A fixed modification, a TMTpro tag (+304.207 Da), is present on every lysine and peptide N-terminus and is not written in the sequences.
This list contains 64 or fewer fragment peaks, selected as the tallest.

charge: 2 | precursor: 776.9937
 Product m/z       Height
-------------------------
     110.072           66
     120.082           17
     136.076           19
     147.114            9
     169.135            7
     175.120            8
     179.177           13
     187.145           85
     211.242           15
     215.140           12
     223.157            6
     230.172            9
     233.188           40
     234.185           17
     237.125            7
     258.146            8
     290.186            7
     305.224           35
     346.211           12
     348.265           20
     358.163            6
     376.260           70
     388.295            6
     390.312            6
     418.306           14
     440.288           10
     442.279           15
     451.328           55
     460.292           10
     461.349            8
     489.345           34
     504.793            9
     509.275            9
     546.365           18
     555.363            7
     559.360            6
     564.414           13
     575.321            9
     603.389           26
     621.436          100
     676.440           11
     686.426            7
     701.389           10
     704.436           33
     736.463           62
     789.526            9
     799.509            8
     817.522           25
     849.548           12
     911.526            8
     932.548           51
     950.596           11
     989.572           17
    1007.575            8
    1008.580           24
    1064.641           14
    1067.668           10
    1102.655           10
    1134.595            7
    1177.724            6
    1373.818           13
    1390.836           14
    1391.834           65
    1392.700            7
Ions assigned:
451.328 → y1 +K
564.414 → y2 +L
621.436 → y3 +G
736.463 → y4 +N(deam)
849.548 → y5 +L
950.596 → y6 +T
1064.641 → y7 +N
1177.724 → y8 +I
376.260 → b1 +A
489.345 → b2 +I
603.389 → b3 +N
704.436 → b4 +T
817.522 → b5 +L
932.548 → b6 +N(deam)
989.572 → b7 +G
1102.655 → b8 +L
686.426 → b4-H2O
799.509 → b5-H2O
348.265 → a1
461.349 → a2
676.440 → a4
789.526 → a5
Peptide: AINTLN(deam)GLK (99%)
Elemental formula: C57[13C]14H123N13[15N]4O20; Precursor error: +15.9 ppm; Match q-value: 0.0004; Organism: Mus musculus; Observed mass: 1551.973 Da; Stretches of unproven order: none

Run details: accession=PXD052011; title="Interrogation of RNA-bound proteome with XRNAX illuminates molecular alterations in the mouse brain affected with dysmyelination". The sample was prepared from Mus musculus. Conditions of this sample: material: whole brain. Enzymatic digestion was performed using trypsin. The instrument in this experiment was Q Exactive HF-X; ions were fragmented by HCD.